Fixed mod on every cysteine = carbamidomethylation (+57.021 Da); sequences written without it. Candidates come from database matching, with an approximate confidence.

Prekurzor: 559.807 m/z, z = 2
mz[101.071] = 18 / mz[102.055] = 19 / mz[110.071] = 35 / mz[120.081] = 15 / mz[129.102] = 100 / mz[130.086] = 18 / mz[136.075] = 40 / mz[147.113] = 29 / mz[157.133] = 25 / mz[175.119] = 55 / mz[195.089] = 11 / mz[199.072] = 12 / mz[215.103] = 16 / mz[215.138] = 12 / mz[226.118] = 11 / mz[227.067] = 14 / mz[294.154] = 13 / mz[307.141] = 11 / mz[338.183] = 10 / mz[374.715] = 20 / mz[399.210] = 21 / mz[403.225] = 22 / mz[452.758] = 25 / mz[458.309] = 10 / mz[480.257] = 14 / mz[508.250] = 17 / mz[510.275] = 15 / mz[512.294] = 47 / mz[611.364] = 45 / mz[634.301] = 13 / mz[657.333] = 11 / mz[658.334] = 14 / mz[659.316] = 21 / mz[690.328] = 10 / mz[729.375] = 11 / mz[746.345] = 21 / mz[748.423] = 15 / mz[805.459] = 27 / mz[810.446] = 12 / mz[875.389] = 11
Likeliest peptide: VDVGHVISHR 0.99
Modified residues: none
Formula: C48H79N17O14
Theoretical neutral mass: 1117.5992 Da
Intensity explained: 43%
Bond coverage: 8 of 9
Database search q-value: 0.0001
Source protein: Uncharacterized protein (DPMN_032298, A0A9D4M2L6)
Location: 323-332
Observed mass: 1117.599 Da
Residues the ladder does not order: S8-H9
Assigned peaks: y1 (175.119), y3 (399.210), y4 (512.294), y5 (611.364), y6 (748.423), y6^2 (374.715), y7^2 (403.225), y8^2 (452.758), y9^2 (510.275), b2 (215.103), b5 (508.250), a5 (480.257), internal VGH (294.154), internal ISH (338.183), imm H (110.071)

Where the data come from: Sample origin: Dreissena rostriformis bugensis. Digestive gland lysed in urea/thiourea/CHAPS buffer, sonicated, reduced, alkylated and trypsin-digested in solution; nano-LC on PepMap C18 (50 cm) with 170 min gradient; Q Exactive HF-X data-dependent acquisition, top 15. Recorded for this sample: material: digestive gland. Digestion protease: trypsin. The spectra were recorded on Q Exactive HF-X.